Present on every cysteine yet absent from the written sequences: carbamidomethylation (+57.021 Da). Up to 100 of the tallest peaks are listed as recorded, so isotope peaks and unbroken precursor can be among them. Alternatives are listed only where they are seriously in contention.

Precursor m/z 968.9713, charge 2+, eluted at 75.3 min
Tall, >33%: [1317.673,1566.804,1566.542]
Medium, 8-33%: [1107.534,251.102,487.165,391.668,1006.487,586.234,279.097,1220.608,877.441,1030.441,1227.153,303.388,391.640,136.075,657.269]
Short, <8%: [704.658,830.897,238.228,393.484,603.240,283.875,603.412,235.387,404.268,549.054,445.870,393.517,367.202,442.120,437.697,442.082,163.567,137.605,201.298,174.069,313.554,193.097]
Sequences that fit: {"DYLNNPLTEEELMSLR": "probable"}
Theoretical neutral mass: 1935.9248 Da
Matched intensity: 41%
Bonds covered: 6 of 15
Order taken from the database: D1-Y2, L3-N5, E10-R16
Explained peaks:
136.075 imm Y
251.102 a2
279.097 b2
603.240 b5-NH3
877.441 y7
1006.487 y8
1107.534 y9
1220.608 y10
1317.673 y11

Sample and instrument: Species sampled: Schistosoma mansoni. Experimental condition: material: esophageal fragment of adult worm; time: adult, 45 days after mouse infection. Digestion of the proteins employed trypsin. Instrument = Q Exactive HF.